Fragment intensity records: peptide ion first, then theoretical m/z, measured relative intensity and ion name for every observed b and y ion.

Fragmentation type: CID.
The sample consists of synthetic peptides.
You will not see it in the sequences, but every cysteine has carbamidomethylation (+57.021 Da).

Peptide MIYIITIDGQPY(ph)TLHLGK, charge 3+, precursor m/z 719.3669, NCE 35
245.1318/50 b2
408.1952/90 b3
456.2230/10 y7 2+
504.7493/60 y8 2+
521.2792/80 b4
567.3613/20 y5
568.7786/30 y9 2+
597.2894/80 y10 2+
634.3633/120 b5
654.8029/100 y11 2+
668.4090/20 y6
711.3448/150 y12 2+
735.4109/30 b6
761.8687/330 y13 2+
818.4108/430 y14 2+
848.4950/20 b7
874.9528/220 y15 2+
911.4387/10 y7
920.4412/10 b15 2+
956.4844/999 y16 2+
963.5220/20 b8
976.9832/20 b16 2+
1005.4940/10 b17 2+
1008.4914/60 y8
1013.0265/60 y17 2+
1193.5714/30 y10

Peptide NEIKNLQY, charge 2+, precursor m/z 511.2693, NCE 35
182.0812/200 y1
243.1396/50 b4 2+
244.0928/589 b2
310.1397/70 y2
357.1768/579 b3
389.7265/40 y6 2+
420.7323/709 b7 2+
423.2238/100 y3
454.2478/430 y7 2+
485.2718/60 b4
537.2667/60 y4
599.3148/30 b5
665.3617/619 y5
712.3988/140 b6
778.4457/999 y6
840.4574/509 b7
907.4883/30 y7

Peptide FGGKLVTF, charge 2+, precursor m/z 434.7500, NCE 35
166.0863/669 y1
205.0972/170 b2
262.1186/20 b3
267.1339/559 y2
352.2105/260 b7 2+
361.2158/100 y7 2+
366.2024/30 y3
390.2136/60 b4
479.2864/40 y4
503.2976/50 b5
602.3661/699 b6
607.3813/20 y5
664.4028/370 y6
703.4138/999 b7
721.4243/320 y7

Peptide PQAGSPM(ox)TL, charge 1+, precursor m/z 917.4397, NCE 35
297.1557/30 b3
354.1772/20 b4
380.1850/20 y3
441.2092/340 b5
477.2378/999 y4
538.2620/50 b6
564.2698/140 y5
621.2913/100 y6
685.2974/160 b7
692.3284/420 y7
786.3451/210 b8
820.3869/60 y8

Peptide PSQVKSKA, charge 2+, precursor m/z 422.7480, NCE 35
185.0921/140 b2
217.1421/10 y4 2+
218.1499/40 y2
305.1819/100 y3
313.1506/90 b3
314.1767/20 b6 2+
374.2216/180 y7 2+
378.2242/999 b7 2+
412.2191/150 b4
433.2769/110 y4
532.3453/170 y5
540.3140/80 b5
627.3461/30 b6
660.4039/200 y6
747.4359/160 y7

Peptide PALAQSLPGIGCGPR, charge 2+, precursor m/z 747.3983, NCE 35
282.1812/50 b3
329.1932/20 y3
353.2183/40 b4
463.7475/90 y9 2+
481.2769/80 b5
489.2238/20 y4
546.2453/170 y5
568.3090/50 b6
659.3293/10 y6
663.3533/120 y13 2+
681.3930/200 b7
716.3508/30 y7
778.4457/10 b8
813.4036/999 y8
926.4877/130 y9
948.5513/70 b10
1013.5197/220 y10
1141.5782/120 y11
1165.6034/30 b12
1212.6154/80 y12
1325.6995/10 y13

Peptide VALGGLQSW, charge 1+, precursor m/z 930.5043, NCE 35
292.1292/20 y2
341.2183/40 b4
398.2398/140 b5
420.1878/160 y3
511.3239/400 b6
533.2719/50 y4
590.2933/60 y5
639.3824/919 b7
647.3148/230 y6
726.4145/659 b8
760.3988/999 y7
831.4359/60 y8

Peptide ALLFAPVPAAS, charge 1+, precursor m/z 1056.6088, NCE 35
345.1768/160 y4
445.2809/30 b4
516.3181/210 b5
541.2980/500 y6
612.3351/180 y7
613.3708/80 b6
712.4392/999 b7
759.4036/70 y8
809.4920/40 b8
872.4876/70 y9
880.5291/350 b9
951.5662/749 b10